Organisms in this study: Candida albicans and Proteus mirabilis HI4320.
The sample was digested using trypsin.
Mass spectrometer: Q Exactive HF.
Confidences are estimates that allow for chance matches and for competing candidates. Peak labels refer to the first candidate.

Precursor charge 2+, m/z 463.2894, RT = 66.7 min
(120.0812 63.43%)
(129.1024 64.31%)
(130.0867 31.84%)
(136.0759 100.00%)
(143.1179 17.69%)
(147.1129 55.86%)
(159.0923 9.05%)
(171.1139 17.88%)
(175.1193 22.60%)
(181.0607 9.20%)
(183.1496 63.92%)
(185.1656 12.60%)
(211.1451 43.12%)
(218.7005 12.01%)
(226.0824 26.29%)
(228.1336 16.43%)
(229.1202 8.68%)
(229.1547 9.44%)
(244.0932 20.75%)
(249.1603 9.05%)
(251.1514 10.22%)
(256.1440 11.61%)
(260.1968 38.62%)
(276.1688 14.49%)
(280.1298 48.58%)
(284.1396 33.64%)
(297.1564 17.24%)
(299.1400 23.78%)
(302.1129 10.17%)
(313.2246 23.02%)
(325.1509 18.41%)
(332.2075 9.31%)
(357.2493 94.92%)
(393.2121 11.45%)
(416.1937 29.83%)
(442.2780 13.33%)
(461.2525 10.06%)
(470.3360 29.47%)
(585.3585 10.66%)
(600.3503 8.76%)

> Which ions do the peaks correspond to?
129.10  y1-H2O
130.09  y1-NH3
147.11  y1
226.08  b2-H2O
244.09  b2
260.20  y2
325.15  b3-H2O
357.25  y3
470.34  y4

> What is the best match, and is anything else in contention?
ENVLLPLK
Match probability: 0.85

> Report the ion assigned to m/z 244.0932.
m/z 244.0932 is due to b2, that is, the first 2 residues (EN), charge 1+.

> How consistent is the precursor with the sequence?
The calculated m/z equals 463.2895; accordingly, the error equals -0.2 ppm.

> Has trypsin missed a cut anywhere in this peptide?
There are none.